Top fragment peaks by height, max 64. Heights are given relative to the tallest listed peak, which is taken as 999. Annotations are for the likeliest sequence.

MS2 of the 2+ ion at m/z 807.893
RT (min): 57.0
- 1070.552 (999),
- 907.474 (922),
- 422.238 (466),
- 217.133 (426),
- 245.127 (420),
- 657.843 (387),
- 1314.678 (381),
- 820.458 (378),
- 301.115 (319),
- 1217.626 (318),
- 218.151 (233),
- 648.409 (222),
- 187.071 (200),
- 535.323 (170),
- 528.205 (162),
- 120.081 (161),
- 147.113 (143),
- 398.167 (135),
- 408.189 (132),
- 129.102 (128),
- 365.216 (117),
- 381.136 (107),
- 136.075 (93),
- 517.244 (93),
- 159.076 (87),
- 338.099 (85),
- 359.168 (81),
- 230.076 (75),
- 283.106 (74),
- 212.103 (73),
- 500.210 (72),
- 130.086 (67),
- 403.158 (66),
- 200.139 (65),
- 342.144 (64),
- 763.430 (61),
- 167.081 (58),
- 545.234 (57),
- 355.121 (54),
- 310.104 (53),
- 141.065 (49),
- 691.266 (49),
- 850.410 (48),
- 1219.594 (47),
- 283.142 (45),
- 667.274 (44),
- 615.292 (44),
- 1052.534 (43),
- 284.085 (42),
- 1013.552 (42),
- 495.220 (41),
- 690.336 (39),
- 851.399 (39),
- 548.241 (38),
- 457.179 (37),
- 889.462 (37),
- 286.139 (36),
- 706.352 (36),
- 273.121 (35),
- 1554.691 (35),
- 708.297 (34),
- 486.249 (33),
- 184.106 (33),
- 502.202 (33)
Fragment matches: [(120.081, "F immonium"), (129.102, "y1-H2O"), (130.086, "y1-NH3"), (136.075, "Y immonium"), (147.113, "y1"), (159.076, "a2"), (184.106, "internal-NP-CO"), (187.071, "b2"), (200.139, "y2-H2O"), (212.103, "internal-NP"), (217.133, "internal-PF-CO"), (218.151, "y2"), (230.076, "internal-DN"), (245.127, "internal-PF"), (273.121, "a3"), (283.106, "b3-H2O"), (284.085, "b3-NH3"), (286.139, "internal-GDL"), (301.115, "b3"), (365.216, "y3"), (381.136, "b4-NH3"), (398.167, "b4"), (408.189, "internal-PFY"), (422.238, "y4"), (495.220, "internal-PFYS"), (517.244, "a5"), (528.205, "b5-NH3"), (535.323, "y5"), (545.234, "b5"), (648.409, "y6"), (657.843, "y12++"), (667.274, "internal-PFYSGD"), (691.266, "b6-NH3"), (706.352, "y13-NH3++"), (708.297, "b6"), (763.430, "y7"), (820.458, "y8"), (889.462, "y9-H2O"), (907.474, "y9"), (1052.534, "y10-H2O"), (1070.552, "y10"), (1217.626, "y11"), (1314.678, "y12")]
Peptide matches:
1. ADNPFYSGDLLGFAK - 99%
Monoisotopic mass: 1613.7726 Da; From protein: Spore coat protein F (cotF, P23261); Position in protein: 77-91; Protein's organism: Bacillus subtilis; Order not shown by the fragments: A1-D2

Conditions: In terms of species, the sample is from Bacillus subtilis. The study compares the proteome of Bacillus subtilis grown in two biofilm modes, pellicle biofilm and swarming, and the bacterial response to cerium oxide and SiO2 nanoparticles at high and low concentrations in each mode. Shotgun proteomics was used to find differences linked to growth mode, such as sporulation, and to nanoparticle exposure, such as iron homeostasis. Experimental condition: strain: NCIB3610. Proteins were cut into peptides with trypsin. The spectra were recorded on Q Exactive.